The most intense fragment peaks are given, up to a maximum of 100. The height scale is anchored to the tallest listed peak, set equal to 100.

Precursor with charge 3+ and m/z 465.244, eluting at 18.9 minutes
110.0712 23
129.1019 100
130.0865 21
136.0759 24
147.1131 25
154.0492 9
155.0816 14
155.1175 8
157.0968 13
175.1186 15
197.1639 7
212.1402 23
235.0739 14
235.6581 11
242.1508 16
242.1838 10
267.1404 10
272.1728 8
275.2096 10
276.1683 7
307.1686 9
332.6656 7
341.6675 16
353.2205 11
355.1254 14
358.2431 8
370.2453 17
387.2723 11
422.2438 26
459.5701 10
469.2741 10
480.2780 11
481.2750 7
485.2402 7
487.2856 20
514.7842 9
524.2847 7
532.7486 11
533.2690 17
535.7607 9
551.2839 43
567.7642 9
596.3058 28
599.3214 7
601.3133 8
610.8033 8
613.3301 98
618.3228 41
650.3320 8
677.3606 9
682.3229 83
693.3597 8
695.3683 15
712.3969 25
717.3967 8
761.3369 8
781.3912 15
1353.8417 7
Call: KLQQDVMEM[Oxidation]KK
Estimated probability: 0.99
Elemental formula: C58H104N16O19S2
Bonds covered: 8 of 10
Assignments: 129.1019: y1-H2O | 130.0865: y1-NH3 | 147.1131: y1 | 242.1508: internal LQ | 242.1838: b2 | 267.1404: y4-H2O(2+) | 275.2096: y2 | 307.1686: b5(2+) | 332.6656: y5-H2O(2+) | 341.6675: y5(2+) | 353.2205: b3-NH3 | 358.2431: y3-CH4SO | 370.2453: b3 | 422.2438: y3 | 459.5701: parent-NH3(3+) | 481.2750: b4-NH3 | 487.2856: y4-CH4SO | 533.2690: y4-H2O | 551.2839: y4 | 567.7642: y9-H2O(2+) | 596.3058: b5-NH3 | 613.3301: b5 | 682.3229: y5 | 695.3683: b6-NH3 | 712.3969: b6 | 717.3967: y6-CH4SO | 781.3912: y6

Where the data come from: Species in the dataset: Homo sapiens and Mus musculus. Sample conditions: strain: C57BL/6; material: cerebellum; genotype: Sacs knockout; extract: whole tissue lysate (8 M urea); method: Orbitrap Exploris 480. Digestion protease: trypsin. Fragmentation was done with HCD.